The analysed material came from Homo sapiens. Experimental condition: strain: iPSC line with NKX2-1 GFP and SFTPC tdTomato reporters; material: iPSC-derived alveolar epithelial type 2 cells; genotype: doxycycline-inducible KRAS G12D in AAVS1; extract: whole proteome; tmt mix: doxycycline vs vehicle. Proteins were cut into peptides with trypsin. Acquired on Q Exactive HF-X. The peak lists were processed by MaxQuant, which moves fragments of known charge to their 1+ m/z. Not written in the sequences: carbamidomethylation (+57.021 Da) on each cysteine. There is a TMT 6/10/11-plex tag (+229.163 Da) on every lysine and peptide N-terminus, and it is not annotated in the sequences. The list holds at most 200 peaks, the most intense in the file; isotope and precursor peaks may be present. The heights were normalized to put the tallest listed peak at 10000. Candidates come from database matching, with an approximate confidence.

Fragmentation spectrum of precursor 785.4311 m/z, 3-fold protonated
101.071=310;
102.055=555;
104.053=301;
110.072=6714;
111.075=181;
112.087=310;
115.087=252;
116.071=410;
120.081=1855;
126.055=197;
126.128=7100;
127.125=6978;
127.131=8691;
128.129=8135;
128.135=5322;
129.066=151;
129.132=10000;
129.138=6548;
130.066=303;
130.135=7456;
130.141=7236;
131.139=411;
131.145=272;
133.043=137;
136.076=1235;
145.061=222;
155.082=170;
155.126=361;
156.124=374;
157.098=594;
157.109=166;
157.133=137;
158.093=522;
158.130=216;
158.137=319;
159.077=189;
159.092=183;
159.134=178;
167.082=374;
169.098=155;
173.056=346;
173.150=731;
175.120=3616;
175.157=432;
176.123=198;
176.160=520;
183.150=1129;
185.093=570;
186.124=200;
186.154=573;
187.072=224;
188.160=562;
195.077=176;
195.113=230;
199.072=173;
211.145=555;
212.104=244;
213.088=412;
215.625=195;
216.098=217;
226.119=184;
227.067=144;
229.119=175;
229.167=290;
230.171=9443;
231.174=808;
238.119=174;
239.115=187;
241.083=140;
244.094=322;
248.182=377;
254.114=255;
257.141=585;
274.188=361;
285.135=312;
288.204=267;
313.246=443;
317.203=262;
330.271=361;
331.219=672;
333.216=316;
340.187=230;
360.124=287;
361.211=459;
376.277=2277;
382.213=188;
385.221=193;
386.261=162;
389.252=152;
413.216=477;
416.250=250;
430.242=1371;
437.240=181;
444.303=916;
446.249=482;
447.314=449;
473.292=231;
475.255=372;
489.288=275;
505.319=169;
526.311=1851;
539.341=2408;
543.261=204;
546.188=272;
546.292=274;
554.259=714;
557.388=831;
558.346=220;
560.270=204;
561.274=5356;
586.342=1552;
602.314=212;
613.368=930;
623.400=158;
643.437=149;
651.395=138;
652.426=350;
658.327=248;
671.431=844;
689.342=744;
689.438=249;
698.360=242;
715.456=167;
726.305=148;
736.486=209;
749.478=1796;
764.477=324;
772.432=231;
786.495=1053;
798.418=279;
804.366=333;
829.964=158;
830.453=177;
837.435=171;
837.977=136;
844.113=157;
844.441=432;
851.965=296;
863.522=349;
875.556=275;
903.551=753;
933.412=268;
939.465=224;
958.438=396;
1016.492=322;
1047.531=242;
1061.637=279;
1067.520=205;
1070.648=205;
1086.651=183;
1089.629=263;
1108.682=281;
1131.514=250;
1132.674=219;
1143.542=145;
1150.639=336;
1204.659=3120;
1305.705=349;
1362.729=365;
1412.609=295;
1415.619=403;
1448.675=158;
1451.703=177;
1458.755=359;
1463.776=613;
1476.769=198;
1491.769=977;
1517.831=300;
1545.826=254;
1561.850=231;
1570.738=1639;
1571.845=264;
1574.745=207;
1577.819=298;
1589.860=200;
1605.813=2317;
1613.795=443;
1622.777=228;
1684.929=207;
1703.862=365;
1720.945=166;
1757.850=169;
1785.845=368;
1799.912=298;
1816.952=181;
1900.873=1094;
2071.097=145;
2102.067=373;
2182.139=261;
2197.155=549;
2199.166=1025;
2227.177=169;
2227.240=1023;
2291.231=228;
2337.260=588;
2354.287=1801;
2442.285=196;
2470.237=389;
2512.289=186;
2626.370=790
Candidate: MNAKWDTGENPIYK
Probability correct: 99%
Other candidates: none close
Modifications: only the fixed ones; Chemical formula: C98[13C]12H171N22[15N]3O29S; Precursor error: +0.2 ppm; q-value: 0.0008; Taxon: Homo sapiens
Peak assignments: 102.06 immonium E, 104.05 immonium M, 126.13 reporter, 127.13 reporter, 127.13 reporter, 128.13 reporter, 128.14 reporter, 129.13 reporter, 129.14 reporter, 130.14 reporter, 130.14 reporter, 131.14 reporter, 131.15 reporter, 136.08 immonium Y, 159.09 immonium W, 230.17 whole tag, 231.17 whole tag isotope, 333.22 a1, 361.21 b1, 376.28 y1, 475.26 b2, 539.34 y2, 546.29 b3, 652.43 y3, 749.48 y4, 863.52 y5, 875.56 a4, 903.55 b4, 1061.64 a5, 1089.63 b5, 1150.64 y8, 1204.66 b6, 1305.71 b7, 1362.73 b8, 1463.78 a9, 1491.77 b9, 1577.82 a10, 1605.81 b10, 2354.29 p